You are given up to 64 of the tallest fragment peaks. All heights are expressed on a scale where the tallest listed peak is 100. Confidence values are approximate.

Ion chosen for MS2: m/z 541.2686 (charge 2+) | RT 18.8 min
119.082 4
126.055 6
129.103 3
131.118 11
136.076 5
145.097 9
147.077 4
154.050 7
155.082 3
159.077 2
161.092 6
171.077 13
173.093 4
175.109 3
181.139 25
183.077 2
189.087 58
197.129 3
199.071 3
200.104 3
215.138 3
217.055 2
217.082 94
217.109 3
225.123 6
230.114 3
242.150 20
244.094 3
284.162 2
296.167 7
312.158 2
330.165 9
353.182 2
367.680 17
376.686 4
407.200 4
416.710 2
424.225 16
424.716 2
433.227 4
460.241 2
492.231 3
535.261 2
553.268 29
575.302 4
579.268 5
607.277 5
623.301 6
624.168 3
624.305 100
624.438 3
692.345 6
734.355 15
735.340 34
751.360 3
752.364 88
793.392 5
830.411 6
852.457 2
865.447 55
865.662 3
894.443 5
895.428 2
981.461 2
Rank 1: SEIQAEQDR[Label:13C(6)]
Estimated probability: 99%
Modified residues: a heavy SILAC label on R9 | Formula: C36[13C]6H70N14O19 | Precursor mass error: +7.7 ppm | Share of listed intensity explained: 78% | Bond coverage: 7 of 8 | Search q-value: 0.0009 | Protein: MICOS complex subunit MIC60 (IMMT, Q16891) | Organism: Homo sapiens
Peak labels: y1 at 181.139, y2 at 296.167, y3 at 424.225, y4 at 553.268, y5 at 624.305, y6 at 752.364, y6^2 at 376.686, y7 at 865.447, y7^2 at 433.227, b2 at 217.082, b3 at 330.165, y3-NH3 at 407.200, y4-H2O at 535.261, y5-NH3 at 607.277, y6-H2O at 734.355, y6-NH3 at 735.340, y6-H2O^2 at 367.680, y7-NH3^2 at 424.716, b2-H2O at 199.071, b3-H2O at 312.158, a2 at 189.087, internal-QA at 200.104, internal-IQ at 242.150, internal-QD at 244.094

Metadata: The analysed material came from Homo sapiens. Sample details: strain: HAP1; material: cells; dose: 5 µM; time: 4 hours; extract: diGly (ubiquitin remnant) peptide enrichment. Digestion enzyme: trypsin. Fragment spectra were generated by HCD and measured on Q Exactive Plus.